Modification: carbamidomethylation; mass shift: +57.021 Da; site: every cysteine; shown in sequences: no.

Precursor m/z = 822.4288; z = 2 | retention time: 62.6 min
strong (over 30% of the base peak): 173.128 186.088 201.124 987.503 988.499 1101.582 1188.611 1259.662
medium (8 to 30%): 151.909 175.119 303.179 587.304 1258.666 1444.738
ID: TVGQASLGELTFHQR
Confidence: 0.90
Modified residues: none | Calculated mass: 1642.8427 Da | Matched intensity: 62% | Neutral mass: 1642.843 Da | Residues whose order the peaks leave open: T1-V2, G3-Q4, A5-L7, G8-T11, F12-H13
Assignments: 175.119 y_1; 303.179 y_2; 587.304 y_4; 987.503 y_8; 1258.666 y_11; 201.124 b_2; 173.128 a_2; 186.088 internal GQ; 988.499 y_8 isotope

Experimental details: This one is from Microbacterium sp. Proteins separated briefly by SDS-PAGE, excised as polyacrylamide bands, trypsin-digested; peptides analysed by nanoLC-MS/MS on a Q Exactive HF with a 180-min gradient. Sample details: strain: Viu2A. The proteins had been digested by trypsin. Spectrometer: Q Exactive HF.